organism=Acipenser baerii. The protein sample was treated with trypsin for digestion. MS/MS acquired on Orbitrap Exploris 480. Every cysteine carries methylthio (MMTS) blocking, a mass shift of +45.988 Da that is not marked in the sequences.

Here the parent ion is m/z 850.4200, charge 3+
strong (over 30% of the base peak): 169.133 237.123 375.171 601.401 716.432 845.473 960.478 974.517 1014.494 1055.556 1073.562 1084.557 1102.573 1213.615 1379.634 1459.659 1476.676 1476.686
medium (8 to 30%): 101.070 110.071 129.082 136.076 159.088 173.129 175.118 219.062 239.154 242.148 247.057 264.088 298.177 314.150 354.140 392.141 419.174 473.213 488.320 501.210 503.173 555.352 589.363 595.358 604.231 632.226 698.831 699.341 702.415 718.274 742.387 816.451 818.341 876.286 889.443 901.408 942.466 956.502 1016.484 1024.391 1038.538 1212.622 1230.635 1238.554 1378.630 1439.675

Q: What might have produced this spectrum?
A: EQNFKLEALPCQQEEDLLSLR
Match probability: 99%

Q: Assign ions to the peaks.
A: 175.118 [y1] | 488.320 [y4] | 601.401 [y5] | 716.432 [y6] | 845.473 [y7] | 974.517 [y8] | 1102.573 [y9] | 1230.635 [y10] | 1379.634 [y11] | 1476.686 [y12] | 889.443 [b7] | 960.478 [b8] | 1073.562 [b9] | 956.502 [y8-H2O] | 1084.557 [y9-H2O] | 1212.622 [y10-H2O] | 1213.615 [y10-NH3] | 1459.659 [y12-NH3] | 354.140 [b3-H2O] | 501.210 [b4-H2O] | 742.387 [b6-H2O] | 942.466 [b8-H2O] | 1055.556 [b9-H2O] | 219.062 [int. PC-CO] | 247.057 [int. PC] | 503.173 [int. PCQQ] | 101.070 [imm Q]

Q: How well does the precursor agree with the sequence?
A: Computed m/z 850.4173, giving +3.1 ppm error.

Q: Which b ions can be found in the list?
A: b7, b8 and b9.

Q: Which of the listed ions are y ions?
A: y1, y4, y5, y6, y7, y8, y9, y10, y11 and y12.

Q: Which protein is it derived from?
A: Guanylate cyclase (EOD39_8564, A0A662YZ26, Acipenser ruthenus), residues 2132 to 2152; the same sequence is also encoded elsewhere (other genes: 1).